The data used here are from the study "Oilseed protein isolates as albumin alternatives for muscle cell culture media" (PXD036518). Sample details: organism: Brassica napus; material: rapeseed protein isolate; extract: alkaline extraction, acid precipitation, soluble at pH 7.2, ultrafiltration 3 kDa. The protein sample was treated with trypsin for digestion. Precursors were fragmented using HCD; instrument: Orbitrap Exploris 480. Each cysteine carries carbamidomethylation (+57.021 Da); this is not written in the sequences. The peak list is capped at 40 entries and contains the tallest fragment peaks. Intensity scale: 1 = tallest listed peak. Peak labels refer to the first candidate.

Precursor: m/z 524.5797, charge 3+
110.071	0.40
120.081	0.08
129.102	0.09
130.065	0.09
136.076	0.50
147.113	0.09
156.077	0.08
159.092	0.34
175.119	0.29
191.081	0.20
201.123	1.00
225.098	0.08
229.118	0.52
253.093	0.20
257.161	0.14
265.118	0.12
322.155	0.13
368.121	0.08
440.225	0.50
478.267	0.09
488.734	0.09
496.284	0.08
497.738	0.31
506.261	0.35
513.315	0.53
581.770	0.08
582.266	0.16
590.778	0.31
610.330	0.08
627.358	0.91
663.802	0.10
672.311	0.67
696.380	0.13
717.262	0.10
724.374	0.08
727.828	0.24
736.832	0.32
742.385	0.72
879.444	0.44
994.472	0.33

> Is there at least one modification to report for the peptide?
Yes, the following: deamidation on N7.

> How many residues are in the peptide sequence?
Number of residues: 12.

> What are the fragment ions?
175.12  y1 +R
513.32  y4 +PQI
257.16  y4++
627.36  y5 +N
742.39  y6 +N[Deamidated]
879.44  y7 +H
440.23  y7++
994.47  y8 +D
497.74  y8++
590.78  y9++ +W
672.31  y10++ +Y
736.83  y11++ +E
229.12  b2 +VE
496.28  y4-NH3
610.33  y5-NH3
488.73  y8-H2O++
581.77  y9-H2O++
582.27  y9-NH3++
663.80  y10-NH3++
727.83  y11-H2O++
201.12  a2
225.10  int. DH-CO
253.09  int. DH
368.12  int. DHN[Deamidated]
110.07  Imm-H
136.08  Imm-Y
159.09  Imm-W

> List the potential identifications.
VEYWDHN[Deamidated]NPQIR [0.98]

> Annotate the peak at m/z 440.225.
m/z 440.225 is due to y7++, that is, the last 7 residues (HNNPQIR), charge 2+.

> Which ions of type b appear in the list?
b2.